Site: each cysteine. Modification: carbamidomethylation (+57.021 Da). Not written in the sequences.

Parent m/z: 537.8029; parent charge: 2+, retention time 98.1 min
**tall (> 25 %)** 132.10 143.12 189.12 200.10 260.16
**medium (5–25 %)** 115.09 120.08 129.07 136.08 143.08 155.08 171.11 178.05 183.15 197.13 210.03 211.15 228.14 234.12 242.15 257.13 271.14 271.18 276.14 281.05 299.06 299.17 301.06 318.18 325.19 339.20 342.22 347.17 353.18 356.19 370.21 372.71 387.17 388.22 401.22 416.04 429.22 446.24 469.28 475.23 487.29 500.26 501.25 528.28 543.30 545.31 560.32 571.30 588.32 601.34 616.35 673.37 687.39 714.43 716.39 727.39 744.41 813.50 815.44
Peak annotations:
132.10  y1
189.12  y2
260.16  y3
388.22  y5
487.29  y6
143.08  b2
271.14  b3
475.23  b5
588.32  b6
687.39  b7
744.41  b8
815.44  b9
171.11  y2-H2O
242.15  y3-H2O
727.39  b8-NH3
115.09  a2
560.32  a6
129.07  int(GA)
200.10  int(AQ)
228.14  int(VGA)
257.13  int(GAAG)
276.14  int(QF)
299.17  int(VGAA)
318.18  int(FGL)
347.17  int(AQF)
446.24  int(QFGL)
120.08  imm(F)
Possible peptides: {"AAQFGLVGAAGL": "confident, 99%"}
Mods: none | Elemental formula: C49H79N13O14 | Matched intensity: 60% | Bonds covered: 9 of 11 | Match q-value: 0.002 | Measured neutral mass: 1073.591 Da | Residues the ladder does not order: F4-G5

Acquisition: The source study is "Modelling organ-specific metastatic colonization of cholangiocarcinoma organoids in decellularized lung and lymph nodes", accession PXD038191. Organism(s): Homo sapiens. Proteins were digested with trypsin. Run on Orbitrap Fusion Lumos, fragmented with HCD.